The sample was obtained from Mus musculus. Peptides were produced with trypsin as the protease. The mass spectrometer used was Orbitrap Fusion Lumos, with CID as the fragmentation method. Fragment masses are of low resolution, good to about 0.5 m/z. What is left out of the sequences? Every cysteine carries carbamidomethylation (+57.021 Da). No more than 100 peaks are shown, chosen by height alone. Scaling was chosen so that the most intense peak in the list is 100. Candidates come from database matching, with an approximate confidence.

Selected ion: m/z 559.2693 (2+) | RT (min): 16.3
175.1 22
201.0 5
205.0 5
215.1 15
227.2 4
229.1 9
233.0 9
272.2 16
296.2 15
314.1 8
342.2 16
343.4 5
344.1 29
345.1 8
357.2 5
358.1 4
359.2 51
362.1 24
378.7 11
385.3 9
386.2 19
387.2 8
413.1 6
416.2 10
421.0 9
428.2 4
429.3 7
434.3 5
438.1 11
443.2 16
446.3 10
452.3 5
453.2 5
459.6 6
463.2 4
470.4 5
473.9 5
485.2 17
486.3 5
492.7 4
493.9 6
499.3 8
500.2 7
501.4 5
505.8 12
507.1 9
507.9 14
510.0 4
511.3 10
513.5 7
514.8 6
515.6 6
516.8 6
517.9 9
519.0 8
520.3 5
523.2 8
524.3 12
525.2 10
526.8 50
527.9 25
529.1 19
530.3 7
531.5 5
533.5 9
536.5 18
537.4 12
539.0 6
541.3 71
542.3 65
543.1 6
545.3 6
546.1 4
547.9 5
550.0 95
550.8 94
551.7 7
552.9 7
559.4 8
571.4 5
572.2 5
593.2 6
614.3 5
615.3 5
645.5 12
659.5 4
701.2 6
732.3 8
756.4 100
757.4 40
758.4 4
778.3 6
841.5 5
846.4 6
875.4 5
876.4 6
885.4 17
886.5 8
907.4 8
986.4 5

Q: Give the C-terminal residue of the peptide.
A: R (arginine).

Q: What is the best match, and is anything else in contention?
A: {"MTEPSSVNPR": "secure, 99%"}

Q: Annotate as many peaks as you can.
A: 175.1 [y1], 272.2 [y2], 386.2 [y3], 485.2 [y4], 756.4 [y7], 378.7 [y7^2], 885.4 [y8], 443.2 [y8^2], 986.4 [y9], 233.0 [b2], 362.1 [b3], 732.3 [b7], 846.4 [b8], 215.1 [b2-18], 344.1 [b3-18], 205.0 [a2], 550.0 [precursor-18^2], 486.3 [y4 iso1], 757.4 [y7 iso1], 886.5 [y8 iso1]

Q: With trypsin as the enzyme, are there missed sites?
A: No missed sites.

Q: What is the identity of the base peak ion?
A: That peak, m/z 756.4, is y7: the last 7 residues (PSSVNPR), charge 1+.

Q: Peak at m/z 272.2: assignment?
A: Ion y2 is the peak at m/z 272.2: the last 2 residues (PR), charge 1+.